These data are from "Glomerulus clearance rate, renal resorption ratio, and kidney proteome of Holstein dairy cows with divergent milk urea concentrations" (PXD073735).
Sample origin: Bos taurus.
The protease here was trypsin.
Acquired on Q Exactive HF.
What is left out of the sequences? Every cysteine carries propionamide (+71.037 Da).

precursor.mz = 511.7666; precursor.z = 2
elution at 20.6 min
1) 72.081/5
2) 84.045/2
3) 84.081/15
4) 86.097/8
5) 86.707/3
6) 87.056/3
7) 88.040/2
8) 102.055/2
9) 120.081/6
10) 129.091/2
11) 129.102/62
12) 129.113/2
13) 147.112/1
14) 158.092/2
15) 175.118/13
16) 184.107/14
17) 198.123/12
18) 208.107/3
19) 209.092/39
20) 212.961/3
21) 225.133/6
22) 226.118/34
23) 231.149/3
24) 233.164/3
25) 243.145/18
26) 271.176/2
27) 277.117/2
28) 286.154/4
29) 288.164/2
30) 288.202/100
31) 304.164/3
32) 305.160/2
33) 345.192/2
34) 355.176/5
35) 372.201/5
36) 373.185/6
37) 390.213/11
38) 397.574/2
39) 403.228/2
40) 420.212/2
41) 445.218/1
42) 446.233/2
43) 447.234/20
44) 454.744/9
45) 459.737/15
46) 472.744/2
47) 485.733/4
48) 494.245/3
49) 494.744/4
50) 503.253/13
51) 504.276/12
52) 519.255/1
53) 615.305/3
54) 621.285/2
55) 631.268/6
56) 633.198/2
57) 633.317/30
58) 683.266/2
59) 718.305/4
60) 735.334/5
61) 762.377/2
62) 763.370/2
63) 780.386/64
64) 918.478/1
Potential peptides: {"NKFETDLR": 0.99}
Elemental formula: C44H71N13O15; Monoisotopic mass: 1021.5193 Da; Mass error: -0.6 ppm; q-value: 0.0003; Protein match: Plasmalemma vesicle associated protein (PLVAP, Q3ZC85); Taxon: Bos taurus; Observed mass: 1021.519 Da; Residues the ladder does not order: none
Labelled peaks: 175.118 = y(1)+ | 288.202 = y(2)+ | 403.228 = y(3)+ | 504.276 = y(4)+ | 633.317 = y(5)+ | 780.386 = y(6)+ | 454.744 = y(7)++ | 243.145 = b(2)+ | 390.213 = b(3)+ | 519.255 = b(4)+ | 735.334 = b(6)+ | 158.092 = y(1)-NH3+ | 271.176 = y(2)-NH3+ | 615.305 = y(5)-H2O+ | 762.377 = y(6)-H2O+ | 446.233 = y(7)-NH3++ | 225.133 = b(2)-H2O+ | 226.118 = b(2)-NH3+ | 372.201 = b(3)-H2O+ | 373.185 = b(3)-NH3+ | 718.305 = b(6)-NH3+ | 87.056 = a(1)+ | 503.253 = precursor-NH3++ | 277.117 = int. FE | 84.045 = Imm-E-H2O | 84.081 = Imm-K-NH3 | 86.097 = Imm-L/I | 88.040 = Imm-D | 102.055 = Imm-E | 120.081 = Imm-F | 129.113 = Imm-R